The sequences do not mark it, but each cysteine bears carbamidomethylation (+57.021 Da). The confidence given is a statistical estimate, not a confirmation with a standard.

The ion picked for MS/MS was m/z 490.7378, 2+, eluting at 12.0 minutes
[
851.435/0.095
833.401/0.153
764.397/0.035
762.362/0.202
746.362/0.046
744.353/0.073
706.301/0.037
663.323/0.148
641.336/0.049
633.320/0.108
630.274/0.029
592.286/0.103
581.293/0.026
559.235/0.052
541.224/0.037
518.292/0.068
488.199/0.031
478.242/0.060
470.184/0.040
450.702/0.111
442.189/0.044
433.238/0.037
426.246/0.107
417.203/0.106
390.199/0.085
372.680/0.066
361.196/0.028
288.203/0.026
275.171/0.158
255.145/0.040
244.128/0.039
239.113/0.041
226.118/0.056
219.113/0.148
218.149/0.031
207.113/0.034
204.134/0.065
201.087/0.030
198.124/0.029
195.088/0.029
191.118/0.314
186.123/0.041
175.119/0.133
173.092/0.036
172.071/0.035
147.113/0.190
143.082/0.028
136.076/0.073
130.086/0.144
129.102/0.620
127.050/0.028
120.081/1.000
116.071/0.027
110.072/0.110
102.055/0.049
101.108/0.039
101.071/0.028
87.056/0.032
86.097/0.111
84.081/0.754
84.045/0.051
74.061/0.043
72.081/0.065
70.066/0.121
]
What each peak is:
147.11	y1
204.13	y2
275.17	y3
390.20	y4
518.29	y5
633.32	y6
762.36	y7
833.40	y8
417.20	y8^2
219.11	b2
706.30	b6
129.10	y1-18
130.09	y1-17
186.12	y2-18
744.35	y7-18
372.68	y7-18^2
191.12	a2
173.09	AE-28 internal
201.09	AE internal
244.13	DK internal
488.20	EDKD internal
84.05	immonium E-18
84.08	immonium K-17
101.11	immonium K
102.06	immonium E
120.08	immonium F
Leading candidate: FAEDKDAGK
Match confidence: 0.99
Lower-ranked matches: none
PTMs: none
Elemental formula: C42H65N11O16
Calculated mass: 979.4611 Da
Explained intensity: 68%
Backbone bonds with an ion: 8 of 8
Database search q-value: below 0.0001
Protein's organism: Mytilus edulis
Observed mass: 979.461 Da

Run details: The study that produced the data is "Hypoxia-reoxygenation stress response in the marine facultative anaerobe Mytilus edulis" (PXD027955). Sampled organism(s): Mytilus edulis. The sample: material: digestive gland mitochondria; extract: phosphoprotein enrichment; treatment: hypoxia-reoxygenation (10 min anoxia, 15 min reoxygenation). Enzymatic digestion was performed using trypsin. Spectra were acquired on Q Exactive.